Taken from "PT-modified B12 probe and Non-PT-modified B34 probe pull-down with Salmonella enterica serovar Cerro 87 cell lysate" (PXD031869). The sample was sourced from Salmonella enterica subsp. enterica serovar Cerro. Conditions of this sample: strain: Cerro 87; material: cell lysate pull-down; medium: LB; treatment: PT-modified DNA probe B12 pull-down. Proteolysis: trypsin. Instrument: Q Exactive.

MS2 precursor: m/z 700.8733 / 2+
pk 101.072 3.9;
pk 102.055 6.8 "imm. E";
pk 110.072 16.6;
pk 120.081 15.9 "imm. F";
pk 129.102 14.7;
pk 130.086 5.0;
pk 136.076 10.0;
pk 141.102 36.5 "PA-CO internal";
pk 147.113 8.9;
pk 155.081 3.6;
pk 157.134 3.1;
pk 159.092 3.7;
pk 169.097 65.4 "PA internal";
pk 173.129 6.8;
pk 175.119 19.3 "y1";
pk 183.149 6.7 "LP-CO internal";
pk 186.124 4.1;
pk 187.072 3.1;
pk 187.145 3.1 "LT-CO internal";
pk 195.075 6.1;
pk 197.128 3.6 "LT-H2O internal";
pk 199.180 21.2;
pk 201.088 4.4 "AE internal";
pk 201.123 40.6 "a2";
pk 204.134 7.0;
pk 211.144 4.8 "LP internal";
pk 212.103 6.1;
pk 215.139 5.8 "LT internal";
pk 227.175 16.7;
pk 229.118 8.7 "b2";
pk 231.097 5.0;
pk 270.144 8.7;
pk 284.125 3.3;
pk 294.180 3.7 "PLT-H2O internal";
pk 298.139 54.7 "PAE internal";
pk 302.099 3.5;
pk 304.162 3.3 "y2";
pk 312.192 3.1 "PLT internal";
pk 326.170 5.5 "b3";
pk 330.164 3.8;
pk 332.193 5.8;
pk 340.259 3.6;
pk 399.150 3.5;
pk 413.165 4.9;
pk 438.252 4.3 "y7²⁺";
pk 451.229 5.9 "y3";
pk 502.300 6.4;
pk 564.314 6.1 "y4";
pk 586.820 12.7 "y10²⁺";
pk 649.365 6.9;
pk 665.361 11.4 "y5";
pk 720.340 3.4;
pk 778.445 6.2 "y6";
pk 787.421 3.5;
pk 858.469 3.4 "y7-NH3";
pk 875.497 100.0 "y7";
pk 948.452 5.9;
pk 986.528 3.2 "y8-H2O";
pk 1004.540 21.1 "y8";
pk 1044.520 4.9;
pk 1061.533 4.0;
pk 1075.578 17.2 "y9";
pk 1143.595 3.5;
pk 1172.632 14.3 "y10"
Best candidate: DLPAEPLTLFER
How sure: confident, 99%
Mods: none
Chemical formula: C64H101N15O20
Bonds covered: 10 of 11
Neutral mass: 1399.732 Da